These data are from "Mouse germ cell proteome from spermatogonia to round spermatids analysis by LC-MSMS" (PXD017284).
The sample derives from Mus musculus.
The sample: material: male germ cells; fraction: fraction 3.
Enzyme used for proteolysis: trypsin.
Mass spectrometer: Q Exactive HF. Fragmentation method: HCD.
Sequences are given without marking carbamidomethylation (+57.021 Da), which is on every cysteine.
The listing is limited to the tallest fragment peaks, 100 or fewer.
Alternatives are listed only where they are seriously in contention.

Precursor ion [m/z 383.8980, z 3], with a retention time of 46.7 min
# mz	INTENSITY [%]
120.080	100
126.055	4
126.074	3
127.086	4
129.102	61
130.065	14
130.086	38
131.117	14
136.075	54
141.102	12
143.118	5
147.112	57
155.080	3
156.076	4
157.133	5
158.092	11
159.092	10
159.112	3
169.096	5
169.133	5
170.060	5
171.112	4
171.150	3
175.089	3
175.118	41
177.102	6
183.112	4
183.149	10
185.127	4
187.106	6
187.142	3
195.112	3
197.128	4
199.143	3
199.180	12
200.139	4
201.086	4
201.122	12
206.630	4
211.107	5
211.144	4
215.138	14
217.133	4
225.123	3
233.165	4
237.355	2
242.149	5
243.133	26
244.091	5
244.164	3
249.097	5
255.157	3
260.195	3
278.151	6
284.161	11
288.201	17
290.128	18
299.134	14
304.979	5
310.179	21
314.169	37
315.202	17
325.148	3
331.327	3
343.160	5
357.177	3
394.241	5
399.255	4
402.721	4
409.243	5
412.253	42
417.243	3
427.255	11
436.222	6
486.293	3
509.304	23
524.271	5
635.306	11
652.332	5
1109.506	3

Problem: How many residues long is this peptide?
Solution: A total of 11 residues.

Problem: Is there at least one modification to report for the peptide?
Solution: None to report.

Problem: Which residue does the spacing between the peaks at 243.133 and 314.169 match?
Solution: The gap is 71.036, which matches alanine (A), residue mass 71.037.

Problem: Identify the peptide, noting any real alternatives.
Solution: LEAIITPPPAK
Est. probability: 99%

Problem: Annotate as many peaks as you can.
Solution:
147.112,y1
315.202,y3
412.253,y4
206.630,y4(2+)
509.304,y5
255.157,y5(2+)
243.133,b2
314.169,b3
427.255,b4
129.102,y1-H2O
130.086,y1-NH3
200.139,y2-H2O
201.122,y2-NH3
394.241,y4-H2O
225.123,b2-H2O
409.243,b4-H2O
215.138,a2
399.255,a4

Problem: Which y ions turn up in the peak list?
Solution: y1, y3, y4 and y5.

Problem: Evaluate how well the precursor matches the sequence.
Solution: The calculated m/z is 383.9008, so the error is -7.2 ppm.

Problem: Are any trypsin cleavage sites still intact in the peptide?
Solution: None present.

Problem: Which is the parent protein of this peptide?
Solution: Core histone macro-H2A.1 (Macroh2a1, Q9QZQ8), residues 124 to 134.